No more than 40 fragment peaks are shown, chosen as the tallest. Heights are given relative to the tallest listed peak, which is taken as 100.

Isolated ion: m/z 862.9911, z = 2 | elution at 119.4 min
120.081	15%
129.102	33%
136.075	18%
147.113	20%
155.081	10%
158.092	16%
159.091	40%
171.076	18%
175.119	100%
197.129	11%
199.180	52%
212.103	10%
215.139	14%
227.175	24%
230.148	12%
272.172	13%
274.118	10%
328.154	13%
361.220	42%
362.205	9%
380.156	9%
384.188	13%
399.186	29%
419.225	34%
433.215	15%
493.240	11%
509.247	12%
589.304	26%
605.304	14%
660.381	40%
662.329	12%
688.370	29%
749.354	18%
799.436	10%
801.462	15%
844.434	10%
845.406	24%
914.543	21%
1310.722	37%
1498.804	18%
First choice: IITSPGGNALLVGVGGSGR
Confidence in the match: 0.90
Modifications: none
Chemical formula: C74H129N23O24
Precursor mass error: +5.5 ppm
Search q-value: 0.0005
Measured neutral mass: 1723.968 Da
Residues whose order the peaks leave open: T3-S4, P5-A9, G13-V14, G15-G18
Explained peaks:
  155.08 internal PG
  158.09 y1-NH3
  175.12 y1
  197.13 internal IT-H2O
  199.18 a2
  212.10 internal PGG
  215.14 internal IT
  227.18 b2
  433.22 y5
  589.30 y7
  688.37 y8
  801.46 y9
  914.54 y10
  1310.72 y15
  1498.80 y17

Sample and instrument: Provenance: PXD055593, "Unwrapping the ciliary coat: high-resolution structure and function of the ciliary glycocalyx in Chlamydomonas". The sample analysed here came from Chlamydomonas reinhardtii. Recorded for this sample: strain: M32; genotype: wild type; material: isolated cilia. The peptides come from proteins digested with trypsin. Instrument: Q Exactive HF (fragmentation by HCD).